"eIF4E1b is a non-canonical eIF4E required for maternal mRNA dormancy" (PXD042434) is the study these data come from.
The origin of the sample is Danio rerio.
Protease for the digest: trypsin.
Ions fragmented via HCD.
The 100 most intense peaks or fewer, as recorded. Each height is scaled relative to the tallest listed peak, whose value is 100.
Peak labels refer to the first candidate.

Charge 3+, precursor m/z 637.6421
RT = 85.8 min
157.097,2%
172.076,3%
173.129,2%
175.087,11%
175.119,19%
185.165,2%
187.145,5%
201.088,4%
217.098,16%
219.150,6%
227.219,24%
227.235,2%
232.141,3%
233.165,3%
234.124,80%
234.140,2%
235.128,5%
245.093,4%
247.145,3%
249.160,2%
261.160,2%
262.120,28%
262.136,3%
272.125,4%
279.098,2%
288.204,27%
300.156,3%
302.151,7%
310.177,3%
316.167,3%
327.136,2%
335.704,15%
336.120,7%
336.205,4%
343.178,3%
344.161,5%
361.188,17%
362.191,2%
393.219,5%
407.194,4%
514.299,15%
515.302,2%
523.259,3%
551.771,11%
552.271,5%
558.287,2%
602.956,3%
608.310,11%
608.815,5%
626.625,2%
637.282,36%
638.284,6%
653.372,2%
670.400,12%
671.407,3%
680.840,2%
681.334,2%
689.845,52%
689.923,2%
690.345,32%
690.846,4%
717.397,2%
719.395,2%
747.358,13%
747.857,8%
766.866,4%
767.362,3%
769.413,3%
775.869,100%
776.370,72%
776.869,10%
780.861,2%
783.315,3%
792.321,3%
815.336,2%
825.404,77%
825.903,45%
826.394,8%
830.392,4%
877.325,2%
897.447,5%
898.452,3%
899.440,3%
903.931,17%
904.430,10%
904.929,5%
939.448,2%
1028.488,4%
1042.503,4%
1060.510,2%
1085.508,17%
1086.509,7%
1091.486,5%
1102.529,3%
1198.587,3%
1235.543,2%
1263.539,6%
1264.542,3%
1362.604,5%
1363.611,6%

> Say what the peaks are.
* 775.869 = y13^2+
* 234.124 = a2
* 825.404 = y14^2+
* 776.370 = y13^2+ isotope
* 689.845 = y11^2+
* 825.903 = y14^2+ isotope
* 690.345 = y11^2+ isotope
* 262.120 = b2
* 288.204 = y2
* 175.119 = y1
* 1085.508 = y9-NH3
* 361.188 = b3
* 335.704 = y5^2+
* 514.299 = y4
* 747.358 = y12^2+
* 670.400 = y5
* 551.771 = y9^2+
* 608.310 = y10^2+
* 776.869 = y13^2+ 2nd isotope
* 747.857 = y12^2+ isotope
* 1086.509 = y9-NH3 isotope
* 336.120 = int(GDY)
* 219.150 = int(FV-CO)
* 897.447 = y7-NH3
* 393.219 = y6^2+
* 608.815 = y10^2+ isotope
* 235.128 = a2 isotope
* 344.161 = b3-NH3
* 552.271 = y9^2+ isotope
* 690.846 = y11^2+ 2nd isotope
* 336.205 = y5^2+ isotope
* 272.125 = int(VGD)
* 1028.488 = y8-NH3
* 245.093 = b2-NH3
* 766.866 = y13-H2O^2+
* 523.259 = y8^2+
* 1198.587 = y10-NH3
* 343.178 = b3-H2O
* 898.452 = y7-NH3 isotope
* 767.362 = y13-H2O^2+ isotope
* 1102.529 = y9
* 247.145 = int(FV)
* 671.407 = y5 isotope
* 680.840 = y11-H2O^2+
* 157.097 = int(VG)
* 653.372 = y5-NH3
* 515.302 = y4 isotope
* 362.191 = b3 isotope
* 279.098 = int(DY)

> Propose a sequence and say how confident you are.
{"NFVGDYLGMEDRPELR": "99%"}

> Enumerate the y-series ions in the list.
y1, y2, y4, y5, y6, y8, y9, y10, y11, y12, y13 and y14.

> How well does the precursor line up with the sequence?
The calculated value is m/z 637.6404, and the resulting error is +2.7 ppm.

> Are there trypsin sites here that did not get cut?
Missed sites: 0.